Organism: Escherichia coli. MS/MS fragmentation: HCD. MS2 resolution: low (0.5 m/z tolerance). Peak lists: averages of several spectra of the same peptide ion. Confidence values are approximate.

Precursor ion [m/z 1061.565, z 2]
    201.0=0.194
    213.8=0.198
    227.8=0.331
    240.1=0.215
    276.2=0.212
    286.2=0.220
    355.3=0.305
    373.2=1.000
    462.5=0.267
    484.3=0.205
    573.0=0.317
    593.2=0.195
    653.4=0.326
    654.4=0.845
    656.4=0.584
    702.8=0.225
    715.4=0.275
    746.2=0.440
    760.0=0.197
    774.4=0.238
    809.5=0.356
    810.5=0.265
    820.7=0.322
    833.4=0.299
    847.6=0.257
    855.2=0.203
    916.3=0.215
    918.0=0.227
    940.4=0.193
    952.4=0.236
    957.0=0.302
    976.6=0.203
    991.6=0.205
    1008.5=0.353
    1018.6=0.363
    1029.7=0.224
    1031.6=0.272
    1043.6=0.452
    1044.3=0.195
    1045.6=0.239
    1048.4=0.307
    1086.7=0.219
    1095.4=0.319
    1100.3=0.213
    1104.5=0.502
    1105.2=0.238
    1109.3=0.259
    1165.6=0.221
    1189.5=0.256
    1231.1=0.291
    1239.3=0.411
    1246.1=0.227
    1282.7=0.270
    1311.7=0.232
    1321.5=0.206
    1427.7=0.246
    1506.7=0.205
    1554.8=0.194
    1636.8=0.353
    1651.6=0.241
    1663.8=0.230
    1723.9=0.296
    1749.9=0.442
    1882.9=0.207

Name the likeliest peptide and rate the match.
1. ALTLFATHYFELTQLPEK - 0.99

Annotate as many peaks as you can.
276.2 is y2, 286.2 is b3, 373.2 is y3, 702.8 is y11²⁺, 715.4 is y6, 940.4 is y8-NH3, 1018.6 is b9, 1086.7 is y9-H2O, 1104.5 is y9, 1165.6 is b10, 1636.8 is b14, 1723.9 is y14, 1749.9 is b15